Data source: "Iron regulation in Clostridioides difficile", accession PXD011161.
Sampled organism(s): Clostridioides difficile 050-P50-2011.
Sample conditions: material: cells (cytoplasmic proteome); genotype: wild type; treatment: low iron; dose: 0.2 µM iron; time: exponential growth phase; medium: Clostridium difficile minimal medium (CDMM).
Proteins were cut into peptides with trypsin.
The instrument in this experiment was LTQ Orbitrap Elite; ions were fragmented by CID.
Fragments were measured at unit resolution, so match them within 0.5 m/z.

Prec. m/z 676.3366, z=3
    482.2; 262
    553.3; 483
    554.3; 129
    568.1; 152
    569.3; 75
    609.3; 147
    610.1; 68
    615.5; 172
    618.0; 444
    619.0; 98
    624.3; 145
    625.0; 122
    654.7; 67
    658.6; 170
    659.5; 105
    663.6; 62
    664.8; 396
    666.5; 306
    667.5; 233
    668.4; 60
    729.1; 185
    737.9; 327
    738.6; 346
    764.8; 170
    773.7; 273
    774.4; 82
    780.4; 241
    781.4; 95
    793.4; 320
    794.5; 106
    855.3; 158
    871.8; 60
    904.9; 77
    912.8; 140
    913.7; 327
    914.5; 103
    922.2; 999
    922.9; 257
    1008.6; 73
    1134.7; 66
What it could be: {"AITDKYTPEDLNLAYDGK": "99%"}
Modified residues: none | Monoisotopic mass: 2025.9895 Da | Mass error: -0.8 ppm | Explained intensity: 62% | Bonds covered: 11 of 17 | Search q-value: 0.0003 | Neutral mass: 2025.988 Da | Residues the ladder does not order: A1-I2, D4-T7, D16-K18
Assignments: 482.2 [y4+] | 553.3 [y5+] | 554.3 [y5+ iso1] | 568.1 [b10++] | 569.3 [y10++] | 615.5 [b11-H2O++] | 618.0 [y11++] | 624.3 [b11++] | 666.5 [y6+] | 737.9 [b13++] | 773.7 [b14++] | 780.4 [y7+] | 781.4 [y7+ iso1] | 793.4 [b7+] | 794.5 [b7+ iso1] | 855.3 [b15++] | 871.8 [y15++] | 912.8 [b16++ or y16-H2O++] | 922.2 [y16++] | 1008.6 [y9+] | 1134.7 [b10+]